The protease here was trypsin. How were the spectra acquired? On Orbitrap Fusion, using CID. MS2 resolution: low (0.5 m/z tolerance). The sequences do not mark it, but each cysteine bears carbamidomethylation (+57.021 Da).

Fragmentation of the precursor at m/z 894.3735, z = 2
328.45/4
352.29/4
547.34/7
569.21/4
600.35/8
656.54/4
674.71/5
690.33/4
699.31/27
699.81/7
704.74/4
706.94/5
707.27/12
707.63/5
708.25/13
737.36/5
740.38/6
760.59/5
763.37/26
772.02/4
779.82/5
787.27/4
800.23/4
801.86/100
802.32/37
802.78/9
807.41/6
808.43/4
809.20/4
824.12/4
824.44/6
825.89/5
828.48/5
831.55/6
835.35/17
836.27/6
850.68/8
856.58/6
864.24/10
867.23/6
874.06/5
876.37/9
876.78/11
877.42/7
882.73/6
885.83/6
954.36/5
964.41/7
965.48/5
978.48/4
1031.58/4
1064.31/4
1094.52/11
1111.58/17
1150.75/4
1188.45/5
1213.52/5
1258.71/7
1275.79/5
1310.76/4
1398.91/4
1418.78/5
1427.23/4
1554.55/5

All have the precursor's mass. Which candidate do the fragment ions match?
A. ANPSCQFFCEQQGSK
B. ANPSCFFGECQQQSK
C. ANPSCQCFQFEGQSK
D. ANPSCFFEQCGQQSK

ANPSCFFEQCGQQSK, labeled D.

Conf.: 0.99
Annotation: 352.29: b4-H2O | 547.34: y5 | 690.33: y6-NH3 | 707.27: y6 | 801.86: y13 2+ | 807.41: b7-NH3 | 808.43: b7-NH3 isotope | 824.44: b7 | 835.35: y7 | 836.27: y7 isotope | 964.41: y8 | 965.48: y8 isotope | 1064.31: b9-NH3 | 1094.52: y9-NH3 | 1111.58: y9 | 1213.52: a10 | 1258.71: y10 | 1418.78: y11 | 1554.55: b13